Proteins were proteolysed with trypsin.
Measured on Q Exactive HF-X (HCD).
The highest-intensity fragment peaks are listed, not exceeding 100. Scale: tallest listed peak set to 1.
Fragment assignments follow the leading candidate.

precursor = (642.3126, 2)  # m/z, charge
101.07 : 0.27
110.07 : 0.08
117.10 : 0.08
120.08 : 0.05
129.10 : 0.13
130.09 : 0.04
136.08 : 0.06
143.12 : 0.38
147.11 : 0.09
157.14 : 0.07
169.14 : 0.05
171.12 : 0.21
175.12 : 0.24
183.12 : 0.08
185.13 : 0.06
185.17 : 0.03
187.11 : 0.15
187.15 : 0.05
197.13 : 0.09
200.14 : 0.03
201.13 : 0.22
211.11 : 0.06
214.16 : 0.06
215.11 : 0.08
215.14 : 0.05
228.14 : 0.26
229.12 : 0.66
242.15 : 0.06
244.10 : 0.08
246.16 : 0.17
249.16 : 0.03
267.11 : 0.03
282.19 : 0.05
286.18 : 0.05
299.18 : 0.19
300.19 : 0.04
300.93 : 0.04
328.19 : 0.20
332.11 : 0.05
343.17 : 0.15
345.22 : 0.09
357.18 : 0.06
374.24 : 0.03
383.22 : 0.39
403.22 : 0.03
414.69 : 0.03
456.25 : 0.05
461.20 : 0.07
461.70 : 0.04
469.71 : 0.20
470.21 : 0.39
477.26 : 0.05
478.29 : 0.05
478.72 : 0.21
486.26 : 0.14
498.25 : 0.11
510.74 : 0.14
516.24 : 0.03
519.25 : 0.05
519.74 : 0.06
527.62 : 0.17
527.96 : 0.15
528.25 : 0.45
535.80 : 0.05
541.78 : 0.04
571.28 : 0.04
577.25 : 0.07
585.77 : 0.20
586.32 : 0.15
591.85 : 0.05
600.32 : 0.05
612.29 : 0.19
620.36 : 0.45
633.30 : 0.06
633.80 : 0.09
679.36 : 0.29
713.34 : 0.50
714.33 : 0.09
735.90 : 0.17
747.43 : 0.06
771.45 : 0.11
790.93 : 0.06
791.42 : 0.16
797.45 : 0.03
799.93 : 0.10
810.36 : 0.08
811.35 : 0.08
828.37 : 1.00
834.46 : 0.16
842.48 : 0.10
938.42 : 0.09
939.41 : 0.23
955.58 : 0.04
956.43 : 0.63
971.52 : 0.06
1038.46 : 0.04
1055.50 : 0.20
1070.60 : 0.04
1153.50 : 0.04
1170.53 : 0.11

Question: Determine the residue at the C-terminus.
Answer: Arginine, i.e. R.

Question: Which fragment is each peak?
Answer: [(175.12, "y1"), (246.16, "y2"), (383.22, "y3"), (498.25, "y4"), (612.29, "y5"), (713.34, "y6"), (828.37, "y7"), (414.69, "y7 2+"), (956.43, "y8"), (478.72, "y8 2+"), (1055.50, "y9"), (528.25, "y9 2+"), (1170.53, "y10"), (585.77, "y10 2+"), (229.12, "b2"), (328.19, "b3"), (456.25, "b4"), (571.28, "b5"), (1038.46, "b9"), (810.36, "y7-H2O"), (811.35, "y7-NH3"), (938.42, "y8-H2O"), (939.41, "y8-NH3"), (469.71, "y8-H2O 2+"), (470.21, "y8-NH3 2+"), (519.25, "y9-H2O 2+"), (519.74, "y9-NH3 2+"), (1153.50, "y10-NH3"), (577.25, "y10-NH3 2+"), (211.11, "b2-H2O"), (201.13, "a2"), (300.19, "a3"), (633.30, "precursor-H2O 2+"), (633.80, "precursor-NH3 2+"), (187.11, "internal DV-CO"), (200.14, "internal VQ-CO"), (215.11, "internal DV"), (228.14, "internal VQ"), (244.10, "internal QD"), (343.17, "internal DVQ"), (101.07, "Imm-Q"), (110.07, "Imm-H")]

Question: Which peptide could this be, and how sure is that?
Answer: LDVQDTNDHAR
Assignment confidence: 0.99